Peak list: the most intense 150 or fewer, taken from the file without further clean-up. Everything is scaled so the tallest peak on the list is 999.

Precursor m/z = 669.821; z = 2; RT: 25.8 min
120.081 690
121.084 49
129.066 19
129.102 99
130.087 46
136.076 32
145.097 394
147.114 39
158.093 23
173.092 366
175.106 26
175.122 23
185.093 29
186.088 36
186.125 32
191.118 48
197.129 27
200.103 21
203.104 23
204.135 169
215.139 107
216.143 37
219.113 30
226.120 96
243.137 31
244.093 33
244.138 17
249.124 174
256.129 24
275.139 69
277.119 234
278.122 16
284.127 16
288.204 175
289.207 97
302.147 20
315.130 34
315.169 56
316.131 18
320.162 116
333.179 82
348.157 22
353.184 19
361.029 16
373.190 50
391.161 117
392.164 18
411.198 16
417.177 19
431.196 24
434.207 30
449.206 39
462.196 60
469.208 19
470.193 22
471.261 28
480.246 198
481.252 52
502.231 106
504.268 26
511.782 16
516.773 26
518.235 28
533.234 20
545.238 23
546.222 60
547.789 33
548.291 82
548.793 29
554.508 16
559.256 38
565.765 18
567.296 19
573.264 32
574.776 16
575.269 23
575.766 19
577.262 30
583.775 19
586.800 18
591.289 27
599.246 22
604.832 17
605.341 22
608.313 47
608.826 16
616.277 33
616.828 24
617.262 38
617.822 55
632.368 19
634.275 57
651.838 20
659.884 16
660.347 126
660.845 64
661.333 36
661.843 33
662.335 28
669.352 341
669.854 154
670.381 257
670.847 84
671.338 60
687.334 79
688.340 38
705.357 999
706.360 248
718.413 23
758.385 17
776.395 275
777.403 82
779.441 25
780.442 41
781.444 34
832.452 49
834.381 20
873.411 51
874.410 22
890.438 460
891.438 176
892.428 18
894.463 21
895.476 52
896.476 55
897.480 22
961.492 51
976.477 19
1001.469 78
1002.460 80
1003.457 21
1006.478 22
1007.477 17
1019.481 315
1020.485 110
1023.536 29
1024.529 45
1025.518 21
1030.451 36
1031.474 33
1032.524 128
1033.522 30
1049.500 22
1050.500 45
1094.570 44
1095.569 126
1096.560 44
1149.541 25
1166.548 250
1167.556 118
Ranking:
* TAFENAPQFEGK: 99%
Modified residues: none; Chemical formula: C60H87N15O20; Explained intensity: 65%; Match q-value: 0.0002; Precursor neutral mass: 1337.627 Da; Order taken from the database: T1-A2
Peak assignments: 120.081 imm F | 121.084 imm F 13C | 129.102 y_1-H2O | 130.087 y_1-NH3 | 145.097 a_2 | 147.114 y_1 | 158.093 int(NA-CO) | 173.092 b_2 | 186.088 int(NA) | 186.125 y_2-H2O | 191.118 int(AF-CO) | 204.135 y_2 | 219.113 int(AF) | 226.120 int(PQ) | 244.093 int(EN) | 249.124 int(FE-CO) | 277.119 int(FE) | 278.122 int(FE) 13C | 302.147 b_3-H2O | 315.130 int(ENA) | 315.169 y_3-H2O | 320.162 b_3 | 333.179 y_3 | 348.157 int(AFE) | 353.184 y_6++ | 373.190 int(PQF) | 391.161 int(FEN) | 392.164 int(FEN) 13C | 411.198 int(NAPQ) | 431.196 b_4-H2O | 449.206 b_4 | 462.196 int(AFEN) | 480.246 y_4 | 481.252 y_4 13C | 502.231 int(PQFE) | 545.238 b_5-H2O | 546.222 b_5-NH3 | 559.256 int(PQFEG) | 574.776 y_10-H2O++ | 575.269 y_10-NH3++ | 575.766 y_10-NH3++ 13C | 583.775 y_10++ | 608.313 y_5 | 616.277 b_6-H2O | 617.262 b_6-NH3 | 634.275 b_6 | 705.357 y_6 | 706.360 y_6 13C | 758.385 y_7-H2O | 776.395 y_7 | 777.403 y_7 13C | 873.411 y_8-NH3 | 874.410 y_8-NH3 13C | 890.438 y_8 | 891.438 y_8 13C | 1001.469 y_9-H2O | 1002.460 y_9-NH3 | 1003.457 y_9-NH3 13C | 1006.478 b_9 | 1007.477 b_9 13C | 1019.481 y_9 | 1020.485 y_9 13C | 1166.548 y_10 | 1167.556 y_10 13C

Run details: Digestion: trypsin. Mass spectrometer LTQ Orbitrap Elite, fragmentation HCD.